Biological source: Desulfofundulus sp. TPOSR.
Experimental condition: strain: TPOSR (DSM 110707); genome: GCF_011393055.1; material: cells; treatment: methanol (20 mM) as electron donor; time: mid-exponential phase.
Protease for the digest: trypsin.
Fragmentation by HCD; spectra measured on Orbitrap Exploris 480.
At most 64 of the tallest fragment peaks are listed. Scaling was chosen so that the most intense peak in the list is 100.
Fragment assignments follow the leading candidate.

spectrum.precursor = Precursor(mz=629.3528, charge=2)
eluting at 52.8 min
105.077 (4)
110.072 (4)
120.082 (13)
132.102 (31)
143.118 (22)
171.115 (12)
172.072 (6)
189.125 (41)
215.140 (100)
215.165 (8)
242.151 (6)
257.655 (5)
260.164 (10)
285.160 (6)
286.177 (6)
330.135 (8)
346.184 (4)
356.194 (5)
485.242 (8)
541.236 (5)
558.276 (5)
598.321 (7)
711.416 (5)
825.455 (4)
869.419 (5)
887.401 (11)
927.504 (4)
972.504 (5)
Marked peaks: y2 +PV = 215.140, y3 +A = 286.177, b2 +NG = 172.072, b3 +L = 285.160, b5 +EA = 485.242, b6 +I = 598.321, b7 +L = 711.416, b8 +N = 825.455, b9 +F = 972.504, int. GL-CO = 143.118, int. GL = 171.115, imm F = 120.082
Sequences that fit:
1) NGLEAILNFAPV [90%]
Monoisotopic mass: 1256.6765 Da | Bond coverage: 8 of 11 | Observed mass: 1256.691 Da | Specificity: one end was not made by the enzyme | Residues whose order the peaks leave open: N1-G2, E4-A5, P11-V12